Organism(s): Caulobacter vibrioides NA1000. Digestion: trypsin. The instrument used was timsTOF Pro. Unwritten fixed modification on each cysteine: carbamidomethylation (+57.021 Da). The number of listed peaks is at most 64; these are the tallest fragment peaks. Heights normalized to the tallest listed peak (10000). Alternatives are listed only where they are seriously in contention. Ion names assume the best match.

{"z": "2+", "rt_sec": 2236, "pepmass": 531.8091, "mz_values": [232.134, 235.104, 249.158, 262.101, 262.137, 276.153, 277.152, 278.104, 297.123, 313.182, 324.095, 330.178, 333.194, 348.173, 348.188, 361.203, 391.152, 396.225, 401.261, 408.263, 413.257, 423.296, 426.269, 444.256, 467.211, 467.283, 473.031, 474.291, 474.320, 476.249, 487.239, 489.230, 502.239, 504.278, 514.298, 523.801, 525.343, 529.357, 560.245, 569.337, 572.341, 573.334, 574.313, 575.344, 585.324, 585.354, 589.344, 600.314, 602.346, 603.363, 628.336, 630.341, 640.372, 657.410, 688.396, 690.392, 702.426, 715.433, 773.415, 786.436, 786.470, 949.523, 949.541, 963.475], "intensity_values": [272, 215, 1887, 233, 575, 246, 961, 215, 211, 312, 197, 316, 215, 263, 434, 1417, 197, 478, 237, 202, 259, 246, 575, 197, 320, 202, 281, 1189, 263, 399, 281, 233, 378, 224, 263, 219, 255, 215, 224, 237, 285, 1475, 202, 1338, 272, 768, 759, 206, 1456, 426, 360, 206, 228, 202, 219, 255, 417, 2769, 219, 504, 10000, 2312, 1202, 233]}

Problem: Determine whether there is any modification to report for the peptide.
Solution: No.

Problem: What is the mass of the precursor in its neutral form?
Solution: 1061.604 Da, obtained as 2 × (m/z − 1.00728).

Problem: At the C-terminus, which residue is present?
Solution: The residue is lysine (K).

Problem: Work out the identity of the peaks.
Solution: 262.14 -> y2 | 361.20 -> y3 | 474.29 -> y4 | 602.35 -> y5 | 715.43 -> y6 | 786.47 -> y7 | 949.54 -> y8 | 277.15 -> b2 | 348.19 -> b3 | 589.34 -> b5 | 702.43 -> b6 | 585.32 -> y5-NH3 | 330.18 -> b3-H2O | 249.16 -> a2 | 426.27 -> int(ALQI) | 476.25 -> int(YALQ)

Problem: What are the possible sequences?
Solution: LYALQIVDK, very high

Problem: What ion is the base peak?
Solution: The peak at m/z 786.470 is y7: the last 7 residues (ALQIVDK), charge 1+.

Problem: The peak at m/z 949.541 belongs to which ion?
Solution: The identity of the m/z 949.541 peak is y8: the last 8 residues (YALQIVDK), charge 1+.

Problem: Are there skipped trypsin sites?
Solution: No, none.

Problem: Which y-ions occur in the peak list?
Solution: y2, y3, y4, y5, y6, y7 and y8.